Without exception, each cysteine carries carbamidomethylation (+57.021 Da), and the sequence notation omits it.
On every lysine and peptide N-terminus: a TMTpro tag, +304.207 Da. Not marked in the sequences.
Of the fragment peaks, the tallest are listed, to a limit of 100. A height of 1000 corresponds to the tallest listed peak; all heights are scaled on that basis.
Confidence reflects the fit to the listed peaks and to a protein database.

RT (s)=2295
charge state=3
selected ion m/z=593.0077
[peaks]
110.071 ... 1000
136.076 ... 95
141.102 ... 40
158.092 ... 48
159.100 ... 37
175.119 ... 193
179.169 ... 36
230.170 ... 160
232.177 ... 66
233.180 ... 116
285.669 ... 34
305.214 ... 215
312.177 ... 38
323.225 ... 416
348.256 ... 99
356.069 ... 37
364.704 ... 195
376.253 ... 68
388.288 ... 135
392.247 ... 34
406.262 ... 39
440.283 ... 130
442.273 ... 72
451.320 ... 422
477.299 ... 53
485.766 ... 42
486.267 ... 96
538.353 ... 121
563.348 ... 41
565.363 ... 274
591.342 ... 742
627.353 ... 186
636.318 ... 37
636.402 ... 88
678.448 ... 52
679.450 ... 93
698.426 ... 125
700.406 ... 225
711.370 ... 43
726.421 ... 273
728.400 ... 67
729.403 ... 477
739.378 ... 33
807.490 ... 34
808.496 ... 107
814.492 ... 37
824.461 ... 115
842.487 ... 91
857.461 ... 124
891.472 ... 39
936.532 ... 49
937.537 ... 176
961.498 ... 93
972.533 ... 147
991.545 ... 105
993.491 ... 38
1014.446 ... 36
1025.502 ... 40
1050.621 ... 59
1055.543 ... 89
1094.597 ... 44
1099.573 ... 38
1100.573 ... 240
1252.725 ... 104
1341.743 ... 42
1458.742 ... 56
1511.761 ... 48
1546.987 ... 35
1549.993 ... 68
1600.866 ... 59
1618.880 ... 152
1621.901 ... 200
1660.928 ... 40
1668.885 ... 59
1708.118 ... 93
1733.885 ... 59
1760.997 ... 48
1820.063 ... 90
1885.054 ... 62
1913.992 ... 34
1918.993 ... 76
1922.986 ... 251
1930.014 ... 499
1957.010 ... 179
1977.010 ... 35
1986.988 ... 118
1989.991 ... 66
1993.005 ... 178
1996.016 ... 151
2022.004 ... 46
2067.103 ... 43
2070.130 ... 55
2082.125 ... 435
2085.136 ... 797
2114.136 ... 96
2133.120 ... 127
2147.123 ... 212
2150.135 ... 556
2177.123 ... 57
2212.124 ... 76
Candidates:
* TANHLEELNK [99%]
Theoretical neutral mass: 1776.0027 Da; Precursor error: -0.8 ppm; Share of listed intensity explained: 26%; Backbone bonds with an ion: 9 of 9; Neutral mass: 1776.001 Da; Residues the ladder does not order: none
Labelled peaks: 451.320 -> y1, 565.363 -> y2, 678.448 -> y3, 807.490 -> y4, 936.532 -> y5, 406.262 -> b1, 477.299 -> b2, 591.342 -> b3, 728.400 -> b4, 364.704 -> b4^2, 485.766 -> b6^2, 1099.573 -> b7, 711.370 -> b4-NH3, 824.461 -> b5-NH3, 563.348 -> a3, 700.406 -> a4, 110.071 -> imm H, 305.214 -> cleaved tag

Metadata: Species of origin: Rattus norvegicus. Sample conditions: material: hippocampus; time: aged (70 weeks old at start); tmt mix: ethanol gavage and water gavage rats; fraction: 22. Digestion was done with trypsin. The instrument used was Q Exactive HF.